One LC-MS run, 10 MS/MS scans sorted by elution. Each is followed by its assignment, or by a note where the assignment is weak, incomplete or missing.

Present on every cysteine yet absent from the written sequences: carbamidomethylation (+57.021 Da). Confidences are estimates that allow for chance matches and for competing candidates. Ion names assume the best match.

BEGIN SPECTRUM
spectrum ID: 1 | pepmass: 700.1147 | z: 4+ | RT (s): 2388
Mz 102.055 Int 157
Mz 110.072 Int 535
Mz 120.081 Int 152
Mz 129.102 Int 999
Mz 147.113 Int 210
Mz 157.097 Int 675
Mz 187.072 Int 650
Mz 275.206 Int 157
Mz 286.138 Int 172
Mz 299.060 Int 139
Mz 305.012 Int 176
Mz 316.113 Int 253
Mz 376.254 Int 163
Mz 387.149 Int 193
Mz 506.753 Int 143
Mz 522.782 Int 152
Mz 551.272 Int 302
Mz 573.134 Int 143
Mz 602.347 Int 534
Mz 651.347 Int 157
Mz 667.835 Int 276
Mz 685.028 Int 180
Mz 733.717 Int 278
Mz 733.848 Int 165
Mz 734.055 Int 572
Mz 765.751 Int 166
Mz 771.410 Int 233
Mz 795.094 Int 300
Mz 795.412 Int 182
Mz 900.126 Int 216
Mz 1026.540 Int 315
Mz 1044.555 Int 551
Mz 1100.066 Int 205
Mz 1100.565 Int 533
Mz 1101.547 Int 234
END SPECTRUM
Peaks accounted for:
147.113 y1 +K
275.206 y2 +K
376.254 y3 +T
602.347 y5 +PE
1044.555 y9
522.782 y9++
1026.540 y19++
1100.066 y20++ +F
733.717 y20+++
771.410 y21+++ +L
795.094 y22+++ +A
900.126 y25+++ +GEE
157.097 b2 +VG
286.138 b3 +E
129.102 a2
187.072 int. GE
316.113 int. GEE
387.149 int. GEEA
102.055 Imm-E
110.072 Imm-H
120.081 Imm-F
734.055 y20+++ iso1
1100.565 y20++ iso1
Candidates:
  VGEEALFTSGRPLTAHSPHAHPETKK, probability 0.90
Modified residues: none | Intensity explained: 78%

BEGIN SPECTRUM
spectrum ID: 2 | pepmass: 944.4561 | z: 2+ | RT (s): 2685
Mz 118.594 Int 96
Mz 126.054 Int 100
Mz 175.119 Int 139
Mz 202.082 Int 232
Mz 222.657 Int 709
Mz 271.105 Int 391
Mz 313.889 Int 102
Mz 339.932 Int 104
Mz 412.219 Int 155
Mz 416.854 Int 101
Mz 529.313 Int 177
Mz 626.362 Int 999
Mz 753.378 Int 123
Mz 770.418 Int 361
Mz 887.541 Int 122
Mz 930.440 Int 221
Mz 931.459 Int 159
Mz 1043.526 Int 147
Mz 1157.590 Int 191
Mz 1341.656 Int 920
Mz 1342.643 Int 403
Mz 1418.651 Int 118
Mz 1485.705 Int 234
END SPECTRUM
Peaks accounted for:
175.119 y1 +R
529.313 y5
626.362 y6 +P
770.418 y8 +GS
930.440 y9 +C
1043.526 y10 +L
1157.590 y11 +N
1341.656 y13 +PS
1485.705 y15 +GS
202.082 b2 +NS
753.378 y8-NH3
271.105 b3-H2O
412.219 int. PSNL
Candidates:
  NSSLGSPSNLCGSPPGSIR picked at isotope +1, probability 0.90
Modified residues: only the fixed ones | Intensity explained: 68%

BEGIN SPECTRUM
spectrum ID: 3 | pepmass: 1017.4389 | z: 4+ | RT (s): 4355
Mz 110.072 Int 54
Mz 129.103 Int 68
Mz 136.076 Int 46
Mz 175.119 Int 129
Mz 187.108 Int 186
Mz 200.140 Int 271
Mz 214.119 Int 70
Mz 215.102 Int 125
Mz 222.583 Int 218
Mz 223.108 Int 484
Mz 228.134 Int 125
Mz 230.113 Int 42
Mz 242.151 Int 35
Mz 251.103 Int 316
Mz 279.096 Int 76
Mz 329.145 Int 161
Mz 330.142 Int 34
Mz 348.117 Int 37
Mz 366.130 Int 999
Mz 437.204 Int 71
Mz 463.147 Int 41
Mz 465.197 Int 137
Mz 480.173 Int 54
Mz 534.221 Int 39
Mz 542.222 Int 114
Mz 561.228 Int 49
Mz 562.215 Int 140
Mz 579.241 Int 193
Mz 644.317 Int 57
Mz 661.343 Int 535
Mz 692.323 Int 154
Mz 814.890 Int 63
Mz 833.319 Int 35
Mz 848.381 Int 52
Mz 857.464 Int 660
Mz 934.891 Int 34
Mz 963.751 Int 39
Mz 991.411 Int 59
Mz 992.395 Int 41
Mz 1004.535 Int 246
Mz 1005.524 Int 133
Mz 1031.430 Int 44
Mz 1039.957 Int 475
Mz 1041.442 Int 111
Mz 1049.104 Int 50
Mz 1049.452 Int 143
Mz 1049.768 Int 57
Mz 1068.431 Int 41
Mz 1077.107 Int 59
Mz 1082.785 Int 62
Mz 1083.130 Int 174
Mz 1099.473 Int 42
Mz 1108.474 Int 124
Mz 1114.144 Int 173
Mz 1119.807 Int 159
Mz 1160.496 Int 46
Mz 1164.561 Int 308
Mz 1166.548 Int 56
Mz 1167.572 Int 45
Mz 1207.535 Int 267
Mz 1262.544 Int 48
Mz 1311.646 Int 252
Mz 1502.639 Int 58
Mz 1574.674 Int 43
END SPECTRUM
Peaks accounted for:
175.119 y1 +R
661.343 y5
857.464 y7 +PV
1004.535 y8 +F
1164.561 y9 +C
1311.646 y10 +F
848.381 y13++ +CSH
991.411 y16++ +NGD
1039.957 y17++ +P
1108.474 y18++ +H
1207.535 y20++ +PT
1049.452 y27+++
1083.130 y28+++ +T
251.103 b2 +SY
366.130 b3 +D
465.197 b4 +V
579.241 b5 +N
692.323 b6 +I
644.317 y5-NH3
1031.430 y17-NH3++
1099.473 y18-H2O++
1262.544 y21-H2O++
348.117 b3-H2O
561.228 b5-H2O
562.215 b5-NH3
223.108 a2
437.204 a4
187.108 int. DV-CO
200.140 int. NI-CO
214.119 int. VN
215.102 int. DV
228.134 int. NI
230.113 int. QT
242.151 int. IQ
279.096 int. YD
329.145 int. DVN
110.072 Imm-H
136.076 Imm-Y
Candidates:
  SYDVNIQTGSN(deam)ACNQPTHPNGDCSHFCFPVPNFQR, probability 0.30
  SYDVNIQTGSNACN(deam)QPTHPNGDCSHFCFPVPNFQR, probability 0.30
  SYDVNIQTGSNACNQ(deam)PTHPNGDCSHFCFPVPNFQR, probability 0.20
  SYDVNIQ(deam)TGSNACNQPTHPNGDCSHFCFPVPNFQR, probability 0.15

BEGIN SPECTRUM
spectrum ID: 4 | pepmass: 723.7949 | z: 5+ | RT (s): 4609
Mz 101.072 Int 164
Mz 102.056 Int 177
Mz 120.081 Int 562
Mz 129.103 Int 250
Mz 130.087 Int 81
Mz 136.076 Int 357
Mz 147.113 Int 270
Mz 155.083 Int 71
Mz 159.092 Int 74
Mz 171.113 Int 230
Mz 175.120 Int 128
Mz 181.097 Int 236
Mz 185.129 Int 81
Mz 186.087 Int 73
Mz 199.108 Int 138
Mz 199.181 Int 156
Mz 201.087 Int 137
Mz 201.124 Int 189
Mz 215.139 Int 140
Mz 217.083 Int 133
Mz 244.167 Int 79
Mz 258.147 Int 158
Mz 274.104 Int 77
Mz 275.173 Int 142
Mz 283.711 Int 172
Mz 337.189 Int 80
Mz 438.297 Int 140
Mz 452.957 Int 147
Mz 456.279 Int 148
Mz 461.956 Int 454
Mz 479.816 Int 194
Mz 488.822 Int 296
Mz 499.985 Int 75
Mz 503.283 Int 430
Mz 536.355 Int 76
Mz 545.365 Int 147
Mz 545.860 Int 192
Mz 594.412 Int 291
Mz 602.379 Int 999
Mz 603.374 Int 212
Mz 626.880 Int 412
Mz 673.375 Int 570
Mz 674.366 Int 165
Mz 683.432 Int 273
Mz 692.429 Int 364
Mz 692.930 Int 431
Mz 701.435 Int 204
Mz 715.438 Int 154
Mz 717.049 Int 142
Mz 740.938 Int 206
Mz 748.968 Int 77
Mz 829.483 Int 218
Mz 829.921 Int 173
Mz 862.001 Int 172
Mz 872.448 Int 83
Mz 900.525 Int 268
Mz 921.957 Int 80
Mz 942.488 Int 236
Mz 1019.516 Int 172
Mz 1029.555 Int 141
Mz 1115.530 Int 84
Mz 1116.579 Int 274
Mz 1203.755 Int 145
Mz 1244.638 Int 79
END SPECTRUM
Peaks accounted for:
147.113 y1 +K
275.173 y2 +Q
503.283 y4 +DL
715.438 y6 +LV
829.483 y7 +N
900.525 y8 +A
1029.555 y9 +E
1116.579 y10 +S
1244.638 y12 +GA
829.921 y16++
921.957 y18++ +PS
594.412 b5
438.297 b8++ +PAL
488.822 b9++ +T
545.365 b10++ +I
1203.755 b11 +N
602.379 b11++
701.435 b13++ +PT
129.103 y1-H2O
130.087 y1-NH3
258.147 y2-NH3
479.816 b9-H2O++
536.355 b10-H2O++
692.429 b13-H2O++
692.930 b13-NH3++
748.968 b14-H2O++
155.083 int. GP
171.113 int. PT-CO
181.097 int. PT-H2O
185.129 int. AL
186.087 int. AN
199.108 int. PT
201.087 int. AE
215.139 int. LT
217.083 int. SE
274.104 int. SEG
101.072 Imm-Q
102.056 Imm-E
Candidates:
  RKPVLPALTINPTIAEGPSPTSEGASEANLVDLQK picked at isotope +1, probability 0.90
Modified residues: none | Intensity explained: 58%

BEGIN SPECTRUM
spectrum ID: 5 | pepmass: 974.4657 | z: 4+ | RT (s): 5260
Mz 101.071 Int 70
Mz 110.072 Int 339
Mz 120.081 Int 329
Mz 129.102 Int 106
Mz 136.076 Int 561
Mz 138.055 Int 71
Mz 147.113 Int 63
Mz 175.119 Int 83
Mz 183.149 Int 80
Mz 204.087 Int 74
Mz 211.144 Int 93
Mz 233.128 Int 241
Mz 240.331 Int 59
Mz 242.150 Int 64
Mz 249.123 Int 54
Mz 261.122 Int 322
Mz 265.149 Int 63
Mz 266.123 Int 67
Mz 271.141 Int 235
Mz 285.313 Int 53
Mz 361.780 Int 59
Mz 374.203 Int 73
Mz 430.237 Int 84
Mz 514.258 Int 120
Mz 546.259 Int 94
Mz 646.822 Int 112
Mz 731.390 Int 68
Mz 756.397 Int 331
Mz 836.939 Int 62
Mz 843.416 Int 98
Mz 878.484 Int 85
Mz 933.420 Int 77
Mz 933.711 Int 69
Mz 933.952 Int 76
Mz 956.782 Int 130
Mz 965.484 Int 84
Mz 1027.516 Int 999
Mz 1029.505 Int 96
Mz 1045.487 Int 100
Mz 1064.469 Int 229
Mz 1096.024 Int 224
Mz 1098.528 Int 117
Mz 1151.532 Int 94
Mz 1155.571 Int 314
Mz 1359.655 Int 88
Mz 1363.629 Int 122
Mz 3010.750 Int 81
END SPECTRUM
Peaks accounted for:
175.119 y1 +R
430.237 y4 +PAS
756.397 y8
843.416 y9 +S
1027.516 y11 +PS
514.258 y11++
1155.571 y13 +GA
646.822 y14++ +H
1045.487 y21++
1096.024 y22++ +T
1359.655 y27++
261.122 b2 +YP
374.203 b3 +L
546.259 b5 +GD
1064.469 b10
1363.629 b13 +LAD
956.782 b27+++
1098.528 b32+++
1151.532 y23-H2O++
233.128 a2
183.149 int. PL-CO
211.144 int. PL
266.123 int. HGA
101.071 Imm-Q
110.072 Imm-H
120.081 Imm-F
136.076 Imm-Y
Candidates:
  YPLGDGCSTLLADVLQ(deam)THNAAFQEHGAPSSPGTAPASR, probability 0.70
  YPLGDGCSTLLADVLQTHNAAFQEHGAPSSPGTAPASR picked at isotope +1, probability 0.10
  YPLGDGCSTLLADVLQTHN(deam)AAFQEHGAPSSPGTAPASR, probability 0.05
  something unlisted, probability 0.15

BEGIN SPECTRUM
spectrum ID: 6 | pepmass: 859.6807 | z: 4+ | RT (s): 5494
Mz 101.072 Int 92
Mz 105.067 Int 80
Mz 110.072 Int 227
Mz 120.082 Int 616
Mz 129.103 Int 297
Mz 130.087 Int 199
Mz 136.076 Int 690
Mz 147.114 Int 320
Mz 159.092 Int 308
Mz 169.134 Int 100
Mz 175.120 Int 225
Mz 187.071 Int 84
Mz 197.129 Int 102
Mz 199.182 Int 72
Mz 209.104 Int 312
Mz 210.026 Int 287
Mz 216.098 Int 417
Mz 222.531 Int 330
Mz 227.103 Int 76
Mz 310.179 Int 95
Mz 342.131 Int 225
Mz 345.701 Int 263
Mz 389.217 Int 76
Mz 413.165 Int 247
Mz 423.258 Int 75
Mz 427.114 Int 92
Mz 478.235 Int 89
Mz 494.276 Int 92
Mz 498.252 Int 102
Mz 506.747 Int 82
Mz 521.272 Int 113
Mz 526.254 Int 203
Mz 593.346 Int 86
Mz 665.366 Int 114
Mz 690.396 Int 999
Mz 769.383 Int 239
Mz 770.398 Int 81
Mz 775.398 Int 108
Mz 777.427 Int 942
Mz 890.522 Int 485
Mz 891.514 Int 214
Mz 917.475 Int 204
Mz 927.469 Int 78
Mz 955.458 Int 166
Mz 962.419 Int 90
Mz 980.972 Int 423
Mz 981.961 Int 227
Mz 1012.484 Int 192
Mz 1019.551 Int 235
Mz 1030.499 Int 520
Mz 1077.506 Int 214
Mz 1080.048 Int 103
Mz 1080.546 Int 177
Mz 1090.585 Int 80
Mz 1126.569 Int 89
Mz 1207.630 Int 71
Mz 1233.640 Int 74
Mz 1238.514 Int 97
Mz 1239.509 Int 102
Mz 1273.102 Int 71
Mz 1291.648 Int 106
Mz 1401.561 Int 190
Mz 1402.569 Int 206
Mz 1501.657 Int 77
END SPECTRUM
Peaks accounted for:
175.120 y1 +R
494.276 y4 +ATF
593.346 y5 +V
690.396 y6 +P
345.701 y6++
777.427 y7 +S
389.217 y7++
890.522 y8 +L
1019.551 y9 +E
1090.585 y10 +A
209.104 b2 +AH
769.383 b8
955.458 b9 +W
478.235 b9++
1012.484 b10 +G
506.747 b10++
980.972 b19++
1030.499 b20++ +V
1080.048 b21++ +V
1273.102 b25++
927.469 a9
169.134 int. PV-CO
187.071 int. AD
197.129 int. PV
110.072 Imm-H
120.082 Imm-F
159.092 Imm-W
1080.546 b21++ iso1
Candidates:
  AHTTSTGLWGLVNNAGHNEVVADAELSPVATFR picked at isotope +1, probability 0.90
Modified residues: none | Intensity explained: 54%

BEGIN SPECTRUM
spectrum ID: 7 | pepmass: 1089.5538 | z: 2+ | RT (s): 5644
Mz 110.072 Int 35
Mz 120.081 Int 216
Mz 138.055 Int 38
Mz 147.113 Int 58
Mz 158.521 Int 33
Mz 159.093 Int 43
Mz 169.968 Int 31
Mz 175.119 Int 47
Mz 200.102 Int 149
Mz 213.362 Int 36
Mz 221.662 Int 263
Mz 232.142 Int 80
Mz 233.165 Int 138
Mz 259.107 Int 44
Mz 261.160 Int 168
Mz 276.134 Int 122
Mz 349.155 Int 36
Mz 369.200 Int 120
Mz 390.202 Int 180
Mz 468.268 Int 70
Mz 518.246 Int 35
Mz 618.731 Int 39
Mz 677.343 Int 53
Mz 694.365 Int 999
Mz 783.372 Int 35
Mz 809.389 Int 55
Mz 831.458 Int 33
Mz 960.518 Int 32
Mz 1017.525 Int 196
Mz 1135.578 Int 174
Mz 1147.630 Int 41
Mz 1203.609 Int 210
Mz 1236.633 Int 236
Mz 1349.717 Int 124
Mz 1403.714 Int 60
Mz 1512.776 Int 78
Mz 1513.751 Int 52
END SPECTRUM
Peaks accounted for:
175.119 y1 +R
232.142 y2 +G
369.200 y3 +H
468.268 y4 +V
694.365 y6 +PE
809.389 y7 +D
1135.578 y11
1236.633 y12 +T
1349.717 y13 +L
1512.776 y14 +Y
261.160 b2 +FL
390.202 b3 +E
677.343 y6-NH3
233.165 a2
276.134 int. FQ
110.072 Imm-H
120.081 Imm-F
Candidates:
  FLEFQYLTGGLVDPEVHGR picked at isotope +1, probability 0.90
Modified residues: none | Intensity explained: 66%

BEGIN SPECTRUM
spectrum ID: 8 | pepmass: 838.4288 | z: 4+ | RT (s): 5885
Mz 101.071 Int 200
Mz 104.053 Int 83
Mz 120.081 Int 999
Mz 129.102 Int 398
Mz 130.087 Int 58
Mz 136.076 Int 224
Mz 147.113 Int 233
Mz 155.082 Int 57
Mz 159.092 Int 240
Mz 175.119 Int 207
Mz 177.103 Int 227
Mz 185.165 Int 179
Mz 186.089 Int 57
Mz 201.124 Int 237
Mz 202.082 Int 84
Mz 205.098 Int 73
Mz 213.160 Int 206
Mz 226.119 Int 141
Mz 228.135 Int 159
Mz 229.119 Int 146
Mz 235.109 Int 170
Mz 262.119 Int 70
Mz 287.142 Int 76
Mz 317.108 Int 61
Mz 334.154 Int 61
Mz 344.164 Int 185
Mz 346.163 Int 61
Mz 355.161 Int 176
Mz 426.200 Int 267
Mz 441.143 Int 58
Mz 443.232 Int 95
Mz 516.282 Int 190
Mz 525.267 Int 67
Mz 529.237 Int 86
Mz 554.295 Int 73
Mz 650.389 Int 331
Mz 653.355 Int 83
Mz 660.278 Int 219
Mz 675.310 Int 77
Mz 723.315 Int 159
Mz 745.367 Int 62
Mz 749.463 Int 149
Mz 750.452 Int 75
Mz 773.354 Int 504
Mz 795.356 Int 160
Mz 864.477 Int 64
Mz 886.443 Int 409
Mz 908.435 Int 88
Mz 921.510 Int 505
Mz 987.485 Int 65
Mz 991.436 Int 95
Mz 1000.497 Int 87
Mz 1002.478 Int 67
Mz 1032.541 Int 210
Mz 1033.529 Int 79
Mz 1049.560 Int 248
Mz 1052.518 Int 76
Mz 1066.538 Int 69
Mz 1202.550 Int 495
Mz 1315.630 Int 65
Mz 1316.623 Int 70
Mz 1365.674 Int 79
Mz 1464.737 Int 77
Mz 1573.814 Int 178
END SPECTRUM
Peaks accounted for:
147.113 y1 +K
650.389 y6
749.463 y7 +V
864.477 y8 +D
921.510 y9 +G
1049.560 y10 +Q
1573.814 y15
529.237 b4
660.278 b5 +M
773.354 b6 +L
886.443 b7 +L
1000.497 b8 +N
1202.550 b10 +SD
1315.630 b11 +I
129.102 y1-H2O
130.087 y1-NH3
1032.541 y10-NH3
516.282 y10-H2O++
745.367 a6
185.165 int. VL-CO
186.089 int. QG
201.124 int. DI-CO
202.082 int. NS
213.160 int. VL
226.119 int. PQ
228.135 int. LN
229.119 int. DI
235.109 int. SF
317.108 int. NSD
334.154 int. FW
355.161 int. PQE
426.200 int. PQEA
525.267 int. PQEAV
101.071 Imm-Q
104.053 Imm-M
120.081 Imm-F
159.092 Imm-W
1316.623 b11 iso1
Candidates:
  NREEMLLNSDIFWKPQEAVQGDVGSFVLK picked at isotope +1, probability 0.90
Modified residues: none | Intensity explained: 75%

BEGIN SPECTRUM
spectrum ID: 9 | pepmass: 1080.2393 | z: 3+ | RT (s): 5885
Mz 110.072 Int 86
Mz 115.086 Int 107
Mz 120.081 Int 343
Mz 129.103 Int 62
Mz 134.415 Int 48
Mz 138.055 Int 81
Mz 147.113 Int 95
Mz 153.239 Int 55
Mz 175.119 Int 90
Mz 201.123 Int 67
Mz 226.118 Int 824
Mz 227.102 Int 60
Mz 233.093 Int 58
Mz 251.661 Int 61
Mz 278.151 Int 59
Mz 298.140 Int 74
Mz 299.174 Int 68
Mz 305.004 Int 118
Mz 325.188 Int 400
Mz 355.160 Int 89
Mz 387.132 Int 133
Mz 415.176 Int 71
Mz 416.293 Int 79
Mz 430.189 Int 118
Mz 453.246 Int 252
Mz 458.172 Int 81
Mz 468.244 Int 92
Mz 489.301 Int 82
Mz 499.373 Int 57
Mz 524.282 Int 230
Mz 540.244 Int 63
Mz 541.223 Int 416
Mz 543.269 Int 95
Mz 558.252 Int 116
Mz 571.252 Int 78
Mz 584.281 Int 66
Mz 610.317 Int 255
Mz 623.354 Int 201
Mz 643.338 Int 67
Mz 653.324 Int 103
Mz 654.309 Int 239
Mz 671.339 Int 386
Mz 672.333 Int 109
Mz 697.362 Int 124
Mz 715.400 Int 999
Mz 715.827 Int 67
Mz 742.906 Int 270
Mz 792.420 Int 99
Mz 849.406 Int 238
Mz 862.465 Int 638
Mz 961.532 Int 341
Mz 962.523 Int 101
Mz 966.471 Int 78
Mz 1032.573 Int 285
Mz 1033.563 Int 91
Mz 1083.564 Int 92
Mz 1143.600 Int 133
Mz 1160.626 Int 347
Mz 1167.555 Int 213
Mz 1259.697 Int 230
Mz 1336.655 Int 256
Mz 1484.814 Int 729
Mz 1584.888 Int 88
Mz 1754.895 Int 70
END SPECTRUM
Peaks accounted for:
147.113 y1 +K
489.301 y5
715.400 y7 +PE
862.465 y8 +F
961.532 y9 +V
1032.573 y10 +A
1160.626 y11 +Q
1259.697 y12 +V
1484.814 y14 +PQ
742.906 y14++
558.252 b5
671.339 b6 +I
1167.555 b12
129.103 y1-H2O
1143.600 y11-NH3
540.244 b5-H2O
541.223 b5-NH3
653.324 b6-H2O
654.309 b6-NH3
643.338 a6
201.123 int. LS
226.118 int. PQ
227.102 int. PE
325.188 int. VPQ
355.160 int. PEGA
430.189 int. DSNL
453.246 int. PQVQ
468.244 int. PEGAL
524.282 int. PQVQA
623.354 int. PQVQAV
120.081 Imm-F
Candidates:
  QDSNLIGPEGGVLSSTVVPQVQAVFPEGALTK picked at isotope +1, probability 0.90
Modified residues: none | Intensity explained: 72%

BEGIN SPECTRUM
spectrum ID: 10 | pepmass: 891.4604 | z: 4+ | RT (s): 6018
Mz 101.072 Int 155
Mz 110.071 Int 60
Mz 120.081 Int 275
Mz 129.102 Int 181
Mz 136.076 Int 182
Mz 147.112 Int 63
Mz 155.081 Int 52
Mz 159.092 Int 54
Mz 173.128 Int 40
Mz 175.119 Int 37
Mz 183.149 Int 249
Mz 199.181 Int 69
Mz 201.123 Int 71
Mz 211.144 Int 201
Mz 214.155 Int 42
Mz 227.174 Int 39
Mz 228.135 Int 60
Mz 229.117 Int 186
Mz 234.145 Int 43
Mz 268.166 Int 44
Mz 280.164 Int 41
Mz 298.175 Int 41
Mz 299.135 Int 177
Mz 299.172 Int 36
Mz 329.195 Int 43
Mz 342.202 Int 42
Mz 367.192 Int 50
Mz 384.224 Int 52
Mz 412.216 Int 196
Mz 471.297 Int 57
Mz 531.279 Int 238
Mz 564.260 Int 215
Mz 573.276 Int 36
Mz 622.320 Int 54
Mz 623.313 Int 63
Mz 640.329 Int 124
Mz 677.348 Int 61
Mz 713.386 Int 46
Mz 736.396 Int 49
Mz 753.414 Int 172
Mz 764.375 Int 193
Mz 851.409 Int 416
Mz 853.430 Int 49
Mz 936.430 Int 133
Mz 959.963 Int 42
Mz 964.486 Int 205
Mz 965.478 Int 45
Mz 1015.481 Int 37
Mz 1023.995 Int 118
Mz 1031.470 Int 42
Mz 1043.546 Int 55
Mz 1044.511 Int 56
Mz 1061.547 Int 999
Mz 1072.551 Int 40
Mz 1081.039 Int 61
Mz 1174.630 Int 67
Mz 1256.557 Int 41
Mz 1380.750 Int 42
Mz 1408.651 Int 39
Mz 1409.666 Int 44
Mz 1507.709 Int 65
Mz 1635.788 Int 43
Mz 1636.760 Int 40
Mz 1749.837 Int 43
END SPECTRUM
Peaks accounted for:
147.112 y1 +K
234.145 y2 +S
564.260 y5 +SQD
677.348 y6 +L
764.375 y7 +S
851.409 y8 +S
964.486 y9 +L
1061.547 y10 +P
531.279 y10++
1174.630 y11 +L
229.117 b2 +LD
342.202 b3 +L
640.329 b6 +PSN
753.414 b7 +L
1081.039 b20++
129.102 y1-H2O
1043.546 y10-H2O
1044.511 y10-NH3
622.320 b6-H2O
736.396 b7-NH3
201.123 a2
155.081 int. PG
183.149 int. LP-CO
199.181 int. LI-CO
211.144 int. LP
227.174 int. LI
228.135 int. NL
268.166 int. LPG
280.164 int. LPS-H2O
298.175 int. LPS
299.135 int. PSN
412.216 int. LPSN
101.072 Imm-Q
110.071 Imm-H
Candidates:
  LDLPSNLPGLILTSEHCNEGVQLPLSSLSQDSK picked at isotope +1, probability 0.90
Modified residues: only the fixed ones | Intensity explained: 72%

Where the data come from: Biological source: Homo sapiens. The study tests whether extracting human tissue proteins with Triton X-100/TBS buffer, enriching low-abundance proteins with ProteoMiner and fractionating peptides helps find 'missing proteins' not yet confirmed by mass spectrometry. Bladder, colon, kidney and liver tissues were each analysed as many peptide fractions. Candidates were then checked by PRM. For digestion, trypsin was used. Ion dissociation was performed by HCD.